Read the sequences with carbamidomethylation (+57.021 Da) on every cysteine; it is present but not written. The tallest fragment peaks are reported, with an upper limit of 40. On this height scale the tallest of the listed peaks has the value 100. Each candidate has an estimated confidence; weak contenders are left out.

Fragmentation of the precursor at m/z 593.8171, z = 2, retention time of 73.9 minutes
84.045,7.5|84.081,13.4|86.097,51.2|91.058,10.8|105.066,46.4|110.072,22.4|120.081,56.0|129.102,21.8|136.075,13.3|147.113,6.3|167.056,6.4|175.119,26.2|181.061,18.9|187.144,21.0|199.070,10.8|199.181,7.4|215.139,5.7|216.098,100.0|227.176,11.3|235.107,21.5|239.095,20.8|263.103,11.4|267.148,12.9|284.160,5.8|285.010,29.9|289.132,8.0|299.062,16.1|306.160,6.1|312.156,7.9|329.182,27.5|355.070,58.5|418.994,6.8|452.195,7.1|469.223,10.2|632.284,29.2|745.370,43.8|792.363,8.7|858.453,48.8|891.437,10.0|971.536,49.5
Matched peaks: 175.119 = y1 | 306.160 = y2 | 469.223 = y3 | 632.284 = y4 | 745.370 = y5 | 858.453 = y6 | 971.536 = y7 | 216.098 = b2 | 329.182 = b3 | 289.132 = y2-NH3 | 452.195 = y3-NH3 | 199.070 = b2-NH3 | 312.156 = b3-NH3 | 199.181 = int. LL-CO | 227.176 = int. LL | 84.045 = Imm-Q-NH3 | 86.097 = Imm-L/I | 136.075 = Imm-Y
Best hit: SQLLLYYMR - firm
PTMs: none
Elemental formula: C55H87N13O14S
Error: -1.7 ppm
Explained intensity: 52%
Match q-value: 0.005
Cleavage: one end was not made by the enzyme

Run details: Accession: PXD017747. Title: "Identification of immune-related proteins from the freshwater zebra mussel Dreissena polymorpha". The sample derives from Dreissena polymorpha. Digestion of the proteins employed trypsin. MS used: Q Exactive HF.